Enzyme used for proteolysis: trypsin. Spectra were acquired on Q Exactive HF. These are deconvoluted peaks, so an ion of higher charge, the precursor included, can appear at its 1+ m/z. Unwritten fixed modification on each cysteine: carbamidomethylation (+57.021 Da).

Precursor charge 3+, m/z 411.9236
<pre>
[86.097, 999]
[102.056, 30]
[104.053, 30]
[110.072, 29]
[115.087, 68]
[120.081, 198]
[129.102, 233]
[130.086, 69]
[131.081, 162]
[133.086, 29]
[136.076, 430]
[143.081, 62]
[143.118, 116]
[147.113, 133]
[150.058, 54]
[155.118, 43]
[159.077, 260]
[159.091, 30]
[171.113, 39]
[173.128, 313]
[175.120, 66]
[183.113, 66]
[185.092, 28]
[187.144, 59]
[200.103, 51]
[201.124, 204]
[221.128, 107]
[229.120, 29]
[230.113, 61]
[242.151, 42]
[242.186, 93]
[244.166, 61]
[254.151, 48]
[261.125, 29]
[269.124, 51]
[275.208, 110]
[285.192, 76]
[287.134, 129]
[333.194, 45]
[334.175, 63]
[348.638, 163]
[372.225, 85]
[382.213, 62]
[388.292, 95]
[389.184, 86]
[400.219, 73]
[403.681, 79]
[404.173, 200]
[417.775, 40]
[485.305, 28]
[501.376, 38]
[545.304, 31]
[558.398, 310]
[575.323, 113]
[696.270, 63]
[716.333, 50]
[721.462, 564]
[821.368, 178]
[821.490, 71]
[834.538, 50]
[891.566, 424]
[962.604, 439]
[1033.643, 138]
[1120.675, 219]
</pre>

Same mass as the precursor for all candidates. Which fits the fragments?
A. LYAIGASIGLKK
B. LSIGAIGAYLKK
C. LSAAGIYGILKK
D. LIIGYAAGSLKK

Best fit: C

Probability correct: 99%
Fragment ions:
m/z 86.10: imm(L/I)
m/z 721.46: y6
m/z 962.60: y9
m/z 136.08: imm(Y)
m/z 891.57: y8
m/z 173.13: a2
m/z 558.40: y5
m/z 159.08: internal SA
m/z 129.10: y1-H2O
m/z 1120.68: y11
m/z 201.12: b2
m/z 131.08: internal SA-CO
m/z 1033.64: y10
m/z 147.11: y1
m/z 287.13: internal SAAG
m/z 143.12: internal GI-CO
m/z 275.21: y2
m/z 388.29: y3
m/z 242.19: internal LK
m/z 372.23: a5
m/z 400.22: b5
m/z 130.09: y1-NH3
m/z 115.09: internal AA-CO
m/z 183.11: b2-H2O
m/z 334.18: internal GIY
m/z 143.08: internal AA
m/z 382.21: b5-H2O
m/z 244.17: a3
m/z 230.11: internal SAA
m/z 200.10: internal AAG
m/z 834.54: y7
m/z 254.15: b3-H2O
m/z 242.15: internal AGI
m/z 417.78: y7^2+
m/z 171.11: internal GI
m/z 501.38: y4